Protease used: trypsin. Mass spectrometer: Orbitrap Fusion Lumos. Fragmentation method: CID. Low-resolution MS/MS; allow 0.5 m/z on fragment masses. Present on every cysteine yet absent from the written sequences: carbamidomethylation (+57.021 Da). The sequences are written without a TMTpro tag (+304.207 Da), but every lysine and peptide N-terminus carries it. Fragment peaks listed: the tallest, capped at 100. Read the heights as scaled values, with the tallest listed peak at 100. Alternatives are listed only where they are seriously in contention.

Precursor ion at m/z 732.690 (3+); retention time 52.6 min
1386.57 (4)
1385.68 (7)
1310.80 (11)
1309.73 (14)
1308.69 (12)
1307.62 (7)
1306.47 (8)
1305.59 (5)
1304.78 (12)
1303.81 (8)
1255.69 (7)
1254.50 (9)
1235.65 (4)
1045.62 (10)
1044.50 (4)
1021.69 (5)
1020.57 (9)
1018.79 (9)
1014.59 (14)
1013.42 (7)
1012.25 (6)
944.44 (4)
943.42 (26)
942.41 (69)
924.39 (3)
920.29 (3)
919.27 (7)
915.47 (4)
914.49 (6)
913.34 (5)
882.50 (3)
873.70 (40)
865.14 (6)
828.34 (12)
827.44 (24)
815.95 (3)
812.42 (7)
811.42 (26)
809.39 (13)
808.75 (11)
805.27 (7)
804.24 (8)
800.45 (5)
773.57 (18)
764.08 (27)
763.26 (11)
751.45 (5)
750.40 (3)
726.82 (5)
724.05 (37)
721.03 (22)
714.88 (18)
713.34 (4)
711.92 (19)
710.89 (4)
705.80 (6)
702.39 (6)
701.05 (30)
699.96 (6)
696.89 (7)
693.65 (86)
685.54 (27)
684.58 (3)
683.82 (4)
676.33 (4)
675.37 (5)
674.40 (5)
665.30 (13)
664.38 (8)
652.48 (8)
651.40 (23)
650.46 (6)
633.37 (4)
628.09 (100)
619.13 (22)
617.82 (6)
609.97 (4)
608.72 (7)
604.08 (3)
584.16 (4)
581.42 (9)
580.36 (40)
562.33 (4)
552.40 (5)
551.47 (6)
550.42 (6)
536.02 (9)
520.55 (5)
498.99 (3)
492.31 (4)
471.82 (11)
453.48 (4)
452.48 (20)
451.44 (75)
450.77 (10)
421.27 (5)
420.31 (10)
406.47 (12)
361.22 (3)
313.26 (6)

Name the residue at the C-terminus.
Lysine [K].

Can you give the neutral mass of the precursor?
2195.048 Da, calculated as (m/z − 1.00728) × 3.

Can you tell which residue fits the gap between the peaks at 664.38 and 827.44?
Difference 163.06, in line with tyrosine (Y) (residue mass 163.06).

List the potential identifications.
SSNAYDPSQMCAEK
ID confidence: 99%
Other possibilities: nothing close

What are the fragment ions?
{"y1": 451.44, "y2": 580.36, "y3": 651.40, "y4": 811.42, "y4²⁺": 406.47, "y6²⁺": 536.02, "y9²⁺": 685.54, "b4": 664.38, "b5": 827.44, "b10": 1385.68, "b10²⁺": 693.65, "b11²⁺": 773.57, "b12²⁺": 808.75, "b13²⁺": 873.70, "y2-H2O": 562.33, "y3-H2O": 633.37, "a6": 914.49, "y5²⁺ or b6²⁺": 471.82, "y8²⁺ or b9²⁺": 628.09, "b6 or y5": 942.41, "b9 or y8": 1254.50, "y1+i": 452.48, "y2+i": 581.42, "y3+i": 652.48, "y4+i": 812.42, "b5+i": 828.34, "b10+i": 1386.57}

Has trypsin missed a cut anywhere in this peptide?
None.